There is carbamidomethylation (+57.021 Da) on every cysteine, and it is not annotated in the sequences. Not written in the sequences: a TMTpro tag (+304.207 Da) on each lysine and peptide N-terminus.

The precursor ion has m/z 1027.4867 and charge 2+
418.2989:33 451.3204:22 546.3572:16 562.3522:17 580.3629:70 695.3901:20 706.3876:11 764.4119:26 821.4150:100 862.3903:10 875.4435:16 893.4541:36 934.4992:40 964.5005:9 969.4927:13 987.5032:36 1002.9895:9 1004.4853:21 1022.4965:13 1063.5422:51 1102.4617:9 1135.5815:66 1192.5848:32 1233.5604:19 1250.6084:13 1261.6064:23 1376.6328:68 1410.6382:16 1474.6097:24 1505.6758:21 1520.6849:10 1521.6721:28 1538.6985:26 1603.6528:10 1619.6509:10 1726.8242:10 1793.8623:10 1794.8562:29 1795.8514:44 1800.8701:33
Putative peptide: IQCDIEES(ph)DEK
Estimated probability: 99%
Competing matches: -
Modifications: phosphorylation on S8
Formula: C70[13C]14H139N16[15N]4O34PS
Calculated mass: 2052.9572 Da
Bond coverage: 10 of 10
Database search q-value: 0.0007
From protein: Translation initiation factor SUI1, putative (PF3D7_0813600, Q8IAX2)
Precursor neutral mass: 2052.959 Da
Explained peaks:
y1 451.3204
y2 580.3629
y3 695.3901
y4 862.3903
y7 1233.5604
b1 418.2989
b2 546.3572
b3 706.3876
b4 821.4150
b5 934.4992
b6 1063.5422
b7 1192.5848
b9 1474.6097
b10 1603.6528
y2-H2O 562.3522
y4-H3PO4 764.4119
y5-H3PO4 893.4541
y6-H3PO4 1022.4965
y6-H2O 1102.4617
y7-H3PO4 1135.5815
y8-H3PO4 1250.6084
y9-H3PO4 1410.6382
y10-H3PO4 1538.6985
y10-NH3 1619.6509
b8-H3PO4 1261.6064
b9-H3PO4 1376.6328
b10-H3PO4 1505.6758

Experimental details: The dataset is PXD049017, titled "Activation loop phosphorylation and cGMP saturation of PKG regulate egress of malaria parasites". The sample originates from Plasmodium falciparum 3D7. Sample details: strain: 3D7; material: schizonts; treatment: compound 2 for 2 h then washout for 15 min; extract: phosphopeptides (SMOAC TiO2 and Fe-NTA), high pH reversed-phase fraction; tmt mix: PKG-GFP control, pkg T695A and pkg T695E lines (rapamycin treated), 3 biological x 2 technical replicates; fraction: 4. The proteins were cleaved with trypsin. Instrument: Orbitrap Eclipse (fragmentation by CID).